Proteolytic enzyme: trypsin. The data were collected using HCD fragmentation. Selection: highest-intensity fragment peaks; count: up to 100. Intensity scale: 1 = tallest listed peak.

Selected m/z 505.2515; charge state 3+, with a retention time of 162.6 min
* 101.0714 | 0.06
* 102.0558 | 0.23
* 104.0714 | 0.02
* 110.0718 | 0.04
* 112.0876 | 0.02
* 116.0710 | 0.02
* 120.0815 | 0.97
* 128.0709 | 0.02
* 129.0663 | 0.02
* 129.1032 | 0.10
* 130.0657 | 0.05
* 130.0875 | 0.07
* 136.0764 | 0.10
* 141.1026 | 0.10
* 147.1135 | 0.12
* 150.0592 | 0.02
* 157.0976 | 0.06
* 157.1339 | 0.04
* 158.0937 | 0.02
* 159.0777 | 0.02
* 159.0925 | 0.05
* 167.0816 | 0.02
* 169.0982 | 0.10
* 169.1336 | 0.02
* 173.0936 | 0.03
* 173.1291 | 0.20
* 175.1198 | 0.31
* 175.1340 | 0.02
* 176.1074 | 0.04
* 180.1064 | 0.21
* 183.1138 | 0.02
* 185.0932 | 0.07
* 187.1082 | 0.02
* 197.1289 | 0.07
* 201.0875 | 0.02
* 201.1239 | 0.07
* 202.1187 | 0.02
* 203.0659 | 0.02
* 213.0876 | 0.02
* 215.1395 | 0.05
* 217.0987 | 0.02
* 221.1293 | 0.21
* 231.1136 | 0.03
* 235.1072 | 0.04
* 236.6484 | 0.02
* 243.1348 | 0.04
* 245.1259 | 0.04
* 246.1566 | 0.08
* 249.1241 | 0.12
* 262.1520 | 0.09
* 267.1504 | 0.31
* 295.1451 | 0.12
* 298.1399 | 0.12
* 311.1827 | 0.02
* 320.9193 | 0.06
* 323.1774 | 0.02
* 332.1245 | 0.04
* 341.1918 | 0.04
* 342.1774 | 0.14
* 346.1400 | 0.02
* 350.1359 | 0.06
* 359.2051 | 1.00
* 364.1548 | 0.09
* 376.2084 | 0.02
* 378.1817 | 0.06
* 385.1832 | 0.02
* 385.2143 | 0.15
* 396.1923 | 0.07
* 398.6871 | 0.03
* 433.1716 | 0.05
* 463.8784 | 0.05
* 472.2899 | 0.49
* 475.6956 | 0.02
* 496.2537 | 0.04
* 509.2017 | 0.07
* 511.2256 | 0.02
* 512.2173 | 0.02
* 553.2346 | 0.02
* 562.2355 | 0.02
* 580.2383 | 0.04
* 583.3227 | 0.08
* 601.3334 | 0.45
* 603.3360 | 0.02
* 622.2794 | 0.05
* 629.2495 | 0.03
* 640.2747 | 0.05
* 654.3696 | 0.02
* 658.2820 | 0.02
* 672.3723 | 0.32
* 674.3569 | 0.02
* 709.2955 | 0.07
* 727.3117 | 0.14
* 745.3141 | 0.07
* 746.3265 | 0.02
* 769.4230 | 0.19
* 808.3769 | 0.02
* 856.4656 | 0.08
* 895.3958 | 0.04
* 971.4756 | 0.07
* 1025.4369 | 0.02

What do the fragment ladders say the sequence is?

The precursor's neutral mass is 1512.733 Da, given m/z 505.2515 and charge 3+.

Beginning at water plus a proton (19.018), read the y ions from the C-terminus:
y1 175.1198: +156.1020 = R
y2 262.1520: +87.0322 = S
y3 359.2051: +97.0531 = P
y4 472.2899: +113.0848 = L/I
y5 601.3334: +129.0435 = E
y6 672.3723: +71.0389 = A
y7 769.4230: +97.0507 = P
y9 971.4756: +202.0526 = a gap that could be D + S
Whole peptide (MH+) minus the last y ion: 542.26 = an unassigned stretch

The b series goes from the N-terminus, and its starting value is a proton (1.007):
b2 295.1451: +294.1378 = a mass that would fit F + F
b3 396.1923: +101.0472 = T

b 396.1923 plus y 971.4756 differs from the neutral mass plus two protons by 147.08 = F

From these steps alone: [294.1378]TF[202.0526]PAELPSR. Read L as L or I.

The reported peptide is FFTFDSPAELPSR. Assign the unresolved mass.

FF accounts for the 294.1378 gap (calc. 294.137).
DS accounts for the 202.0526 gap (calc. 202.059).
The peptide's calculated mass is 1512.725 Da.

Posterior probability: 0.99
Fragment matches: 359.2051 y3, 120.0815 immonium F, 472.2899 y4, 601.3334 y5, 672.3723 y6, 267.1504 a2, 175.1198 y1, 102.0558 immonium E, 180.1064 y3++, 221.1293 int FT-CO, 769.4230 y7, 385.2143 y7++, 342.1774 y3-NH3, 727.3117 b6-H2O, 295.1451 b2, 298.1399 int PAE, 249.1241 int FT, 169.0982 int PA, 141.1026 int PA-CO, 364.1548 int TFD, 262.1520 y2, 583.3227 y5-H2O, 396.1923 b3, 185.0932 int SP, 971.4756 y9, 157.0976 int SP-CO, 350.1359 int FDS, 378.1817 b3-H2O, 640.2747 b5-H2O, 215.1395 int EL-CO, 245.1259 y2-NH3, 341.1918 y3-H2O, 243.1348 int EL, 895.3958 b8-H2O, 332.1245 int FDS-H2O, 173.0936 int AE-CO, 231.1136 int FT-H2O, 158.0937 y1-NH3, 376.2084 y7-H2O++, 201.0875 int AE, 346.1400 int TFD-H2O, 203.0659 int DS, 167.0816 int SP-H2O, 236.6484 y4++, 112.0876 immonium R-NH3